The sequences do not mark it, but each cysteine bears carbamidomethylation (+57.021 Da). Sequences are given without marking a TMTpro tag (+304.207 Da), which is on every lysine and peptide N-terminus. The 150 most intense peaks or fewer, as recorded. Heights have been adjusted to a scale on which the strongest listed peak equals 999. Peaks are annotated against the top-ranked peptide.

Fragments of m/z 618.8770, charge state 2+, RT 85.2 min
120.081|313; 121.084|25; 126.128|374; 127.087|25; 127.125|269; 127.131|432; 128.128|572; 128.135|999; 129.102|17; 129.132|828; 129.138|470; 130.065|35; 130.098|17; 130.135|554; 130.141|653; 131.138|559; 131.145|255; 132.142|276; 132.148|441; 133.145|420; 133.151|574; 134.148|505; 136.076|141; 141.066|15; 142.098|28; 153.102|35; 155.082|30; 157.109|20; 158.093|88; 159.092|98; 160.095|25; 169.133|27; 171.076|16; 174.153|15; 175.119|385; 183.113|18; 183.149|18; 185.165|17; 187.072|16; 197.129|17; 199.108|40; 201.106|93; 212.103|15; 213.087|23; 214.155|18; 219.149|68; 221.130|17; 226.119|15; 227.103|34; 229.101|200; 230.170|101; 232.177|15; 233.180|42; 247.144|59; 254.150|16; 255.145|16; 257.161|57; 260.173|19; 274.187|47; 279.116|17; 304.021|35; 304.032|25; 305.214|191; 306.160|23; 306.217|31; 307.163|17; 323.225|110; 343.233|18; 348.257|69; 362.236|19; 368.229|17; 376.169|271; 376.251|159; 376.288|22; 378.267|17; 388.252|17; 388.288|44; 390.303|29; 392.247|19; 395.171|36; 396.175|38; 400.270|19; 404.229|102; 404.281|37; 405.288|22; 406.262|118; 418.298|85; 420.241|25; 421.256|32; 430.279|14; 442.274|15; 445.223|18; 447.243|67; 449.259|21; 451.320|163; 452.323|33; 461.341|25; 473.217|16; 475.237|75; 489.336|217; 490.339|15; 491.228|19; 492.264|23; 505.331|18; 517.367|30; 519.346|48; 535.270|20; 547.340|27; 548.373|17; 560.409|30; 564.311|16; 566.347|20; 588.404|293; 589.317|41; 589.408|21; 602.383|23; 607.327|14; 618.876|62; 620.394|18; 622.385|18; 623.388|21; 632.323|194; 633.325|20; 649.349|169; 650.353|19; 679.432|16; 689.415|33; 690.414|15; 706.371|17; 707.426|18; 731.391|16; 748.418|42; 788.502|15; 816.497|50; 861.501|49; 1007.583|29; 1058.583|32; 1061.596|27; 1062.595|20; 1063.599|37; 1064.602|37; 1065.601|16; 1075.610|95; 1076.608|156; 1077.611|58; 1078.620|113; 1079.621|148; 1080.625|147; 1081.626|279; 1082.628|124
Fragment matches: [(175.119, "y1 +R"), (274.187, "y2 +V"), (421.256, "y3 +F"), (649.349, "y5 +PM"), (748.418, "y6 +V"), (861.501, "y7 +L"), (376.251, "b1 +A"), (489.336, "b2 +L"), (588.404, "b3 +V"), (816.497, "b5 +PM"), (157.109, "y1-H2O"), (158.093, "y1-NH3"), (257.161, "y2-NH3"), (404.229, "y3-NH3"), (535.270, "y4-NH3"), (632.323, "y5-NH3"), (731.391, "y6-NH3"), (348.257, "a1"), (461.341, "a2"), (560.409, "a3"), (788.502, "a5"), (618.876, "precursor++"), (376.169, "internal PMF"), (475.237, "internal VPMF"), (120.081, "immonium F"), (305.214, "whole tag"), (126.128, "reporter"), (127.125, "reporter"), (127.131, "reporter"), (128.128, "reporter"), (128.135, "reporter"), (129.132, "reporter"), (129.138, "reporter"), (130.135, "reporter"), (130.141, "reporter"), (131.138, "reporter"), (131.145, "reporter"), (132.142, "reporter"), (132.148, "reporter"), (133.145, "reporter"), (133.151, "reporter"), (134.148, "reporter"), (121.084, "immonium F isotope"), (306.217, "whole tag isotope"), (490.339, "b2 isotope"), (589.408, "b3 isotope"), (633.325, "y5-NH3 isotope"), (650.353, "y5 isotope")]
Peptide: ALVPMFVR
Posterior probability: 0.99
Other candidates: none
Modified residues: only the fixed ones | Precursor mass error: +0.8 ppm | Matched intensity: 72% | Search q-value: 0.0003 | Neutral mass: 1235.739 Da | Order not shown by the fragments: P4-M5

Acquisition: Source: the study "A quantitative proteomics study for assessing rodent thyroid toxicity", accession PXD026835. Material from Rattus norvegicus was analysed. Protease: trypsin. How were the spectra acquired? On Q Exactive HF, using HCD.